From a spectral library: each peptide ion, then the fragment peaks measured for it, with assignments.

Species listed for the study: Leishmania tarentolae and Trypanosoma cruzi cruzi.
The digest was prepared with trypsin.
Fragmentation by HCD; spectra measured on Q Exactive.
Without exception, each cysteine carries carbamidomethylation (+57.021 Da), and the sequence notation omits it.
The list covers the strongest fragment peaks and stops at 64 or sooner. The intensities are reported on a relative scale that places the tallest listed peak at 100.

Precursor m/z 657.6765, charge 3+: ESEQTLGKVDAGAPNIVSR
143.118,4.2%
159.113,8.7% "internal VS-CO"
171.076,7.7%
175.119,6.8% "y1"
178.053,8.5%
181.061,5.1%
186.124,16.1% "internal GK"
187.108,29.7% "internal VS"
189.087,8.4% "a2"
199.071,14.4% "b2-H2O"
204.134,5.1%
210.025,6.9%
212.041,9.3%
212.103,19.0% "internal PN"
215.103,6.6% "internal VD"
217.081,6.2% "b2"
226.118,8.7% "internal GAP"
240.097,7.2% "internal EQ-H2O"
258.109,3.8% "internal EQ"
258.145,31.5%
262.151,10.0% "y2"
310.103,6.1%
325.187,6.3% "internal PNI"
328.113,11.5% "b3-H2O"
329.220,3.7%
334.689,5.1% "y6-NH3 2+"
343.203,37.3% "y6 2+"
345.141,6.4% "internal SEQ"
361.219,18.2% "y3"
400.216,7.8% "internal QTLG"
456.172,3.9% "b4-H2O"
471.257,6.8%
474.304,14.2% "y4"
479.270,4.3%
528.278,8.8%
539.209,11.4%
542.744,4.8%
551.256,23.3%
557.221,11.9% "b5-H2O"
571.328,4.1%
588.347,21.3% "y5"
599.315,12.5%
642.361,6.1% "y13 2+"
652.293,7.0%
668.375,4.3% "y6-NH3"
670.305,3.8% "b6-H2O"
685.399,100.0% "y6"
698.898,3.4% "y14 2+"
712.397,4.6%
749.426,3.9% "y15 2+"
756.436,8.4% "y7"
805.444,3.5%
813.456,32.5% "y8"
876.391,9.4%
884.494,15.9% "y9"
954.508,4.0%
955.526,11.6%
956.532,23.8%
957.534,25.7%
999.523,22.4% "y10"
1004.459,4.6%
1069.509,4.1% "b10-H2O"
1098.590,11.2% "y11"
1101.504,8.2%
Reliability: 0.99

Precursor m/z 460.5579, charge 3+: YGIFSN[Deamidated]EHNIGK
97.673,4.2%
97.679,6.1%
98.999,1.8%
110.072,5.2% "H immonium"
119.050,5.6%
120.081,57.2% "F immonium"
129.102,15.4% "y1-H2O"
130.086,4.9% "y1-NH3"
136.076,100.0% "Y immonium"
140.284,1.7%
143.118,24.0% "internal GI-CO"
147.044,8.4%
147.113,5.7% "y1"
148.076,3.1%
157.133,10.8%
159.092,7.4%
160.043,2.0%
170.061,2.8%
171.113,6.0% "internal GI"
175.118,2.0%
176.019,2.7%
178.053,3.2%
193.097,6.1% "a2"
204.134,11.6% "y2"
207.113,7.1% "internal FS-CO"
210.025,2.8%
221.093,9.0% "b2"
233.165,4.4%
235.106,2.8% "internal FS"
252.109,2.4% "internal HN"
300.928,2.0%
317.215,4.5% "y3"
323.925,3.0%
324.926,3.1%
325.920,2.8%
381.178,2.5%
407.962,1.9%
431.264,3.8% "y4"
568.320,5.5% "y5"
609.261,2.3%
696.297,2.9%
697.366,2.3% "y6"
730.275,2.1%
812.385,6.0% "y7"
899.420,9.4% "y8"
1046.478,3.9% "y9"
Reliability: 0.99